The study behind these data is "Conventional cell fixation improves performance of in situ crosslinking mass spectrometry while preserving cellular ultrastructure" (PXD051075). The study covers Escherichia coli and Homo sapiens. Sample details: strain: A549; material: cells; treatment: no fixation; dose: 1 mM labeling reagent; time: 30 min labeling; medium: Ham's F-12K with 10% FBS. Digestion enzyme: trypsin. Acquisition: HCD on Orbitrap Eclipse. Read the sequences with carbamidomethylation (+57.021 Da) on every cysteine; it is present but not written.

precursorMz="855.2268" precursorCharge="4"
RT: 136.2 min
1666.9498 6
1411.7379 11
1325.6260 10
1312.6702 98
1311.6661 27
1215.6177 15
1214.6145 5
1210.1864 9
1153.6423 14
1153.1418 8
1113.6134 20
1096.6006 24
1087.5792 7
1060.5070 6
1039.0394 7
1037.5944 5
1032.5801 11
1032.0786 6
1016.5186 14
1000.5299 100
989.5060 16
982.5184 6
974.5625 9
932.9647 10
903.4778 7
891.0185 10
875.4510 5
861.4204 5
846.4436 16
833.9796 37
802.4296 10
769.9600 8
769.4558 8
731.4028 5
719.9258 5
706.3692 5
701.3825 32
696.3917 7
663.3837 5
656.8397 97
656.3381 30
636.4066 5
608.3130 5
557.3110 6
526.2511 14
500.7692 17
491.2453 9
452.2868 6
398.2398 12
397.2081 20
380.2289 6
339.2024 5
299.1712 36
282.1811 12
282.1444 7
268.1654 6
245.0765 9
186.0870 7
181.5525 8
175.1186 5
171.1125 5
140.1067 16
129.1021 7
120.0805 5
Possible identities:
1. IGPK(prop)KPLPDHVSIVEPK(prop)DEILPTTPISEQK (confidence 80%)
2. IGPKK(prop)PLPDHVSIVEPK(prop)DEILPTTPISEQK (confidence 5%)
Protein match: Small ribosomal subunit protein uS3 (RPS3, P23396) | Position in protein: 198-227 | Organism: Homo sapiens
Peak identities under the best match: {"y1-18": 129.1021, "b2": 171.1125, "b3": 268.1654, "b5-17^2": 282.1811, "internal GPK(prop)": 339.2024, "internal PK(prop)D": 397.2081, "b4": 452.2868, "y4": 491.2453, "y9^2": 500.7692, "internal EPK(prop)D": 526.2511, "y10^2": 557.3110, "b12^2": 663.3837, "y6": 701.3825, "b13^2": 719.9258, "b19^3": 731.4028, "b14^2": 769.4558, "b14^2 isotope": 769.9600, "y7": 802.4296, "b15^2": 833.9796, "y8": 903.4778, "b17^2": 974.5625, "y9-18": 982.5184, "y9": 1000.5299, "b18^2": 1032.0786, "b18^2 isotope": 1032.5801, "b19^2": 1096.6006, "y10": 1113.6134, "b20^2": 1153.1418, "b20^2 isotope": 1153.6423, "b15": 1666.9498}